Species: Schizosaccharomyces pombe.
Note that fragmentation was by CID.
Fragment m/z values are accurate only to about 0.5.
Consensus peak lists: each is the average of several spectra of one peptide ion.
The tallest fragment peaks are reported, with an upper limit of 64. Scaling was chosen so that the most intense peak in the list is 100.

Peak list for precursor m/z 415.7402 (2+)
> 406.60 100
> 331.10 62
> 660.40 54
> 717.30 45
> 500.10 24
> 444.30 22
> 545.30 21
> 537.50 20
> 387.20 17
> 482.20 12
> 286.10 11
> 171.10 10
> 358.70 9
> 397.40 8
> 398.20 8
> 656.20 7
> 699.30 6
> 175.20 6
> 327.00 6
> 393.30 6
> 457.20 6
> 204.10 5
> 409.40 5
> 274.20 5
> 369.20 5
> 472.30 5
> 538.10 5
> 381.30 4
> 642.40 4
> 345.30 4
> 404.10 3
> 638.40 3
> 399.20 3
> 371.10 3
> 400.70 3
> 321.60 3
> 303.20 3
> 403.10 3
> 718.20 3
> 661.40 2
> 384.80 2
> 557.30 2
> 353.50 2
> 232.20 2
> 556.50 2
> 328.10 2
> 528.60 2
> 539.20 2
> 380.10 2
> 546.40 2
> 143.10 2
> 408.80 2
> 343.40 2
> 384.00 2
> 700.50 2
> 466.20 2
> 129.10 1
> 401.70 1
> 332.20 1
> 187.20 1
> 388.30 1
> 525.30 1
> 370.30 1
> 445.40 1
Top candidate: IGDTIGVR
Posterior probability: 99%
Other contenders: none
Modifications: none; Chemical formula: C35H63N11O12; Explained intensity: 75%; Source protein: NADH-cytochrome b5 reductase 1 (cbr1, O74557); Location: 146-153; Organism: Schizosaccharomyces pombe; Order taken from the database: none
Matched peaks:
171.10 → b2
175.20 → y1
274.20 → y2
286.10 → b3
331.10 → y3
369.20 → b4-H2O
370.30 → b4-H2O 13C
387.20 → b4
388.30 → b4 13C
406.60 → precursor-H2O^2
444.30 → y4
445.40 → y4 13C
472.30 → a5
482.20 → b5-H2O
500.10 → b5
545.30 → y5
546.40 → y5 13C
557.30 → b6
638.40 → b7-H2O
642.40 → y6-H2O
660.40 → y6
661.40 → y6 13C
699.30 → y7-H2O
717.30 → y7
718.20 → y7 13C